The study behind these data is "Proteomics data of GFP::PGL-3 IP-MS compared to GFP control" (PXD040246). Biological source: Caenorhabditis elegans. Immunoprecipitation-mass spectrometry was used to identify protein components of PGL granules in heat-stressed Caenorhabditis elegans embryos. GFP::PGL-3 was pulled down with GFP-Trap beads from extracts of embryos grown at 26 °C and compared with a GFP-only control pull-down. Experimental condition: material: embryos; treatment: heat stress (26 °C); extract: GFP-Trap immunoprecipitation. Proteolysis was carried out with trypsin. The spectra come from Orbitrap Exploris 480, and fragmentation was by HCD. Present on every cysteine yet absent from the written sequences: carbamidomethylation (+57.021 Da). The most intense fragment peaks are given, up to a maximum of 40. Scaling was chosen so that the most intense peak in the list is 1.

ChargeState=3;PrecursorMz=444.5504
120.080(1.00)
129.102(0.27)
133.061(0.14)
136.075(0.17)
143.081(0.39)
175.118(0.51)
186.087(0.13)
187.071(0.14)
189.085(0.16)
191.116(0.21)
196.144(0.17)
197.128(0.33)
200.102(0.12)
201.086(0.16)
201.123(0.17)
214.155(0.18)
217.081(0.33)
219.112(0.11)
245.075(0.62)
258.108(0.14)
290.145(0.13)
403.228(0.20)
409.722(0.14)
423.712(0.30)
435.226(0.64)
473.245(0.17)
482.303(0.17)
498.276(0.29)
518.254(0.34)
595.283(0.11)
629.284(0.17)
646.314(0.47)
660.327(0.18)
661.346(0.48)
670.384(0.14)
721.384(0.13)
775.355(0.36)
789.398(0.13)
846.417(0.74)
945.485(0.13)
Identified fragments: imm. Y 136.075, b(2) 143.081, y(1) 175.118, b(3) 258.108, y(7)^2 423.712, y(8)^2 473.245, y(4) 498.276, y(10)^2 595.283, y(6) 789.398, y(7) 846.417, y(8) 945.485
Leading candidate: AADEVGQYSHVR (prob. 99%)
Mods: none
Mass error: +2.1 ppm
Matched intensity: 28%
Bond coverage: 7 of 11
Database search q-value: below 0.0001
Taxon: Caenorhabditis elegans
Observed mass: 1330.629 Da
Stretches of unproven order: Q7-Y8, S9-V11